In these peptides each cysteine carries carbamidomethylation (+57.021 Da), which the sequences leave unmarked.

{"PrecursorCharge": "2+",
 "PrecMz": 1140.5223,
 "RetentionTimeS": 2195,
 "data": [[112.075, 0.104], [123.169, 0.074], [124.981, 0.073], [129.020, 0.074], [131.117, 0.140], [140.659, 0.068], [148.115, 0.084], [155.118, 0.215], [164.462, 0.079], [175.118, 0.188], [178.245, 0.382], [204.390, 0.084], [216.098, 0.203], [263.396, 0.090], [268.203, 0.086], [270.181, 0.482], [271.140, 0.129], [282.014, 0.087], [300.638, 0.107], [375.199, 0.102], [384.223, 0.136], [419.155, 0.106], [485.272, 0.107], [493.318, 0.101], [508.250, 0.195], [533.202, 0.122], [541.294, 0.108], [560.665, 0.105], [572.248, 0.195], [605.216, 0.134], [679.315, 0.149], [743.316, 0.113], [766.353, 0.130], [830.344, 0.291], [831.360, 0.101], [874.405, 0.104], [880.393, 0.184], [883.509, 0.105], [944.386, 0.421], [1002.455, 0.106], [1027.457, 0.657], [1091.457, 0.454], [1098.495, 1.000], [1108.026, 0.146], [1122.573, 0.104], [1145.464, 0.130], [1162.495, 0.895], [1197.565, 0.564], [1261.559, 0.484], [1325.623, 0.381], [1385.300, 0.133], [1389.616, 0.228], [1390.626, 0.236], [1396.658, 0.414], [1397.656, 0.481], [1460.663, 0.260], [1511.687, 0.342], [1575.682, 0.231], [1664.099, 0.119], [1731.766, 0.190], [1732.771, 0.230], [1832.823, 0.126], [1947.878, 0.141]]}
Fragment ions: {"y1": 175.118, "b2": 270.181, "b3": 384.223, "b4": 485.272, "y4-CH4SO": 508.250, "y4": 572.248, "y6-CH4SO": 679.315, "y6": 743.316, "y7": 830.344, "y8-CH4SO": 880.393, "y8": 944.386, "b9-NH3": 1002.455, "y9-CH4SO": 1027.457, "y9": 1091.457, "y10-CH4SO": 1098.495, "y10-NH3": 1145.464, "y10": 1162.495, "y11-CH4SO": 1197.565, "y11": 1261.559, "y12-CH4SO": 1325.623, "y12": 1389.616, "y12 M+1": 1390.626, "y13-CH4SO": 1396.658, "y13-CH4SO M+1": 1397.656, "y13": 1460.663, "y14-CH4SO": 1511.687, "y14": 1575.682, "y16-CH4SO": 1731.766, "y16-CH4SO M+1": 1732.771, "y17-CH4SO": 1832.823}
Assignment: LK[Formyl]NTGYDAQVAFNSGNSM[Oxidation]YR, 0.85; or [Formyl]-LKNTGYDAQVAFNSGNSM[Oxidation]YR, 0.05
Localization is not certain.
Mods: formylation on K2 and oxidation on M18
Molecular formula: C97H146N28O34S
Calculated monoisotopic mass: 2279.0277 Da
Precursor mass error: +1.0 ppm
Stretches of unproven order: L1-K2, G5-Y6, G15-N16, S17-Y19

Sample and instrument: Sample from Prevotella intermedia ATCC 25611 = DSM 20706. Digested with trypsin. For these measurements the instrument was Orbitrap Fusion Lumos.